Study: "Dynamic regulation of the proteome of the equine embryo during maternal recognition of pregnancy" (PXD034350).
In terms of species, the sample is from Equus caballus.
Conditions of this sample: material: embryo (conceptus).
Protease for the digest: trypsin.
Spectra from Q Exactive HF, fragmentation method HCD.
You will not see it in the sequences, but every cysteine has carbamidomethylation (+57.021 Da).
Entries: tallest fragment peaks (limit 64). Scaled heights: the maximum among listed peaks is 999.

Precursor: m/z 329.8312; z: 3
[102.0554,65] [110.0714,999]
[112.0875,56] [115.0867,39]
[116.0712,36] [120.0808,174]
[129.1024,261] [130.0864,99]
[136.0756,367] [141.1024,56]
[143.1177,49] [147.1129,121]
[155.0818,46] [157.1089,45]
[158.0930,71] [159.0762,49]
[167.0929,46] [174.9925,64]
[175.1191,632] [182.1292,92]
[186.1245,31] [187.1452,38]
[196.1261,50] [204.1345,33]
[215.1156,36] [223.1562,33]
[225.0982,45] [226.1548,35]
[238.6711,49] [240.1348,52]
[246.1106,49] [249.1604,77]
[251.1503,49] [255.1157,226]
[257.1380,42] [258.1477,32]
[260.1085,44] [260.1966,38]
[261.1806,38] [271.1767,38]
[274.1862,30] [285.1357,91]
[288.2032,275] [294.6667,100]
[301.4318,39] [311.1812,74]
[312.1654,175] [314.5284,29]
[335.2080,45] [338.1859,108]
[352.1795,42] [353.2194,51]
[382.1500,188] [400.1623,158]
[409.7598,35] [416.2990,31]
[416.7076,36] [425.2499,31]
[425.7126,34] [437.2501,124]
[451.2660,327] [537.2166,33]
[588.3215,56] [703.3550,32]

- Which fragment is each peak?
  175.12 is y1, 288.20 is y2, 451.27 is y3, 588.32 is y4, 294.67 is y4++, 703.36 is y5, 352.18 is y5++, 425.71 is y6++, 285.14 is b2, 400.16 is b3, 537.22 is b4, 157.11 is y1-H2O, 158.09 is y1-NH3, 271.18 is y2-NH3, 416.71 is y6-H2O++, 382.15 is b3-H2O, 260.11 is b4-H2O++, 257.14 is a2, 110.07 is imm H, 112.09 is imm R-NH3, 120.08 is imm F, 136.08 is imm Y

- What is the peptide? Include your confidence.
  HFDHYIR (0.99)

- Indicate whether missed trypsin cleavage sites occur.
  It has none.